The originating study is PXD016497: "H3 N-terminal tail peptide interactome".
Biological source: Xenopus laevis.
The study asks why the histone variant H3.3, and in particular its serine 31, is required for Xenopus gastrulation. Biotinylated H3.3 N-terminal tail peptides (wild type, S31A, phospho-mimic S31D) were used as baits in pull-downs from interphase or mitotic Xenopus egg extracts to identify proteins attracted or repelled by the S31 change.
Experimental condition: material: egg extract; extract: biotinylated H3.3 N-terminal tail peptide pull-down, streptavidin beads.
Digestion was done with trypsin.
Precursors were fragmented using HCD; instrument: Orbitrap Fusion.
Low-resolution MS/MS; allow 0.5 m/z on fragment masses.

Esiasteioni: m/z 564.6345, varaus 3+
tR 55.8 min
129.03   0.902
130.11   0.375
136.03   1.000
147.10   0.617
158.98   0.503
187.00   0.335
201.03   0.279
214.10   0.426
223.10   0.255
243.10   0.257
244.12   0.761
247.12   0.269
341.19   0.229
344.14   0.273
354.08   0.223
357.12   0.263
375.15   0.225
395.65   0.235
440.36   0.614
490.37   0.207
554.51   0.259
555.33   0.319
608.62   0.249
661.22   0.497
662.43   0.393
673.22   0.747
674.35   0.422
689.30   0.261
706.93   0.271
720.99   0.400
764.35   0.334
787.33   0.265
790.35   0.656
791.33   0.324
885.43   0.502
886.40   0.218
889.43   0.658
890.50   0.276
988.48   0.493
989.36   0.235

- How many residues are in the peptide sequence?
  It has 16 residues.

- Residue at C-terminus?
  Lysine (K)

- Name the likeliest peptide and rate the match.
  TGGEMDIVVTSVKEVK, 0.99

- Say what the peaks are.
  129.03 (y1-H2O), 147.10 (y1), 158.98 (b2), 357.12 (y3-H2O), 375.15 (y3), 395.65 (y7++), 608.62 (y11++), 689.30 (y6), 764.35 (b15-H2O++), 787.33 (y15-NH3++ or y15-H2O++), 790.35 (y7), 791.33 (y7 isotope), 889.43 (y8), 890.50 (y8 isotope), 988.48 (y9), 989.36 (y9 isotope)

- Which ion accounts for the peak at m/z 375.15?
  m/z 375.15 is assigned as y3, that is, the last 3 residues (EVK), charge 1+.

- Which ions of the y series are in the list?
  y1, y3, y6, y7, y8, y9 and y11.